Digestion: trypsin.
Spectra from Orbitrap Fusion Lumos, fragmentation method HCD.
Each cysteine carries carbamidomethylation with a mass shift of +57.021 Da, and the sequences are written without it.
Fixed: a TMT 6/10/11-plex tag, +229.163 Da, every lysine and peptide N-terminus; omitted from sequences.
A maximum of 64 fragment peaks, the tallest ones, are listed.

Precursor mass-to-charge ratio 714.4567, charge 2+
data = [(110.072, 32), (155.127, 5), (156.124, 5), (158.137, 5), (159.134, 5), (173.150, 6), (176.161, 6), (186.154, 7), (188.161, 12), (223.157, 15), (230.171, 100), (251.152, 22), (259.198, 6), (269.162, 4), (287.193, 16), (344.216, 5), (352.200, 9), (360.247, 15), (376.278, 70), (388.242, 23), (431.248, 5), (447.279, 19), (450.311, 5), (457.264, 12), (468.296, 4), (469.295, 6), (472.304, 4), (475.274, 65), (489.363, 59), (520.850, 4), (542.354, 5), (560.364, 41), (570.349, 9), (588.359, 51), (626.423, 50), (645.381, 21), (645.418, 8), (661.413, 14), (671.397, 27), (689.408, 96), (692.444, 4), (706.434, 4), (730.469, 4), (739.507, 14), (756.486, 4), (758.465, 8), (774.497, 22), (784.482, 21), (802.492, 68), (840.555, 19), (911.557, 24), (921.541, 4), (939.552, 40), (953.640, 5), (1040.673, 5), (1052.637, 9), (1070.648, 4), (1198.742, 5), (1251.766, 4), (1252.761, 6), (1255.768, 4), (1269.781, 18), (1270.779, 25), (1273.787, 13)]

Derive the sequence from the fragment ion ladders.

The precursor at m/z 714.4567 with charge 2+ has a neutral mass of 1426.899 Da.

y series | from C-terminus | start H2O + H+ (19.018):
y1 376.278: +357.260 = K(+229.16)
y2 489.363: +113.085 = L/I
y3 626.423: +137.060 = H
y4 739.507: +113.084 = L/I
y5 840.555: +101.048 = T
y6 953.640: +113.085 = L/I
y7 1040.673: +87.033 = S
Remaining mass between the last y ion and MH+: 387.23 = a gap consistent with A + S, or G + T, after taking off the terminal +229.16

b series from the N-terminal end, starting value H+ (1.007):
b1 287.193: +286.186 = G with the terminal +229.16
b2 388.242: +101.049 = T
b3 475.274: +87.032 = S
b4 588.359: +113.085 = L/I
b5 689.408: +101.049 = T
b6 802.492: +113.084 = L/I
b7 939.552: +137.060 = H
b8 1052.637: +113.085 = L/I
Subtracting water and the last b ion from MH+: 357.26 = K(+229.16)

Peptide: GTSITLHLK | calculated mass: 1426.891 Da. The steps do not tell L from I, so the letters chosen there are not shown by the ladders.

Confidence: 99%
Fragment ions: 376.278 y1 +K, 489.363 y2 +L, 626.423 y3 +H, 739.507 y4 +L, 840.555 y5 +T, 953.640 y6 +I, 1040.673 y7 +S, 287.193 b1 +G, 388.242 b2 +T, 475.274 b3 +S, 588.359 b4 +I, 689.408 b5 +T, 802.492 b6 +L, 939.552 b7 +H, 1052.637 b8 +L, 457.264 b3-H2O, 570.349 b4-H2O, 671.397 b5-H2O, 784.482 b6-H2O, 921.541 b7-H2O, 259.198 a1, 360.247 a2, 447.279 a3, 560.364 a4, 661.413 a5, 774.497 a6, 911.557 a7, 223.157 internal LH-CO, 251.152 internal LH, 352.200 internal TLH, 110.072 immonium H, 230.171 cleaved tag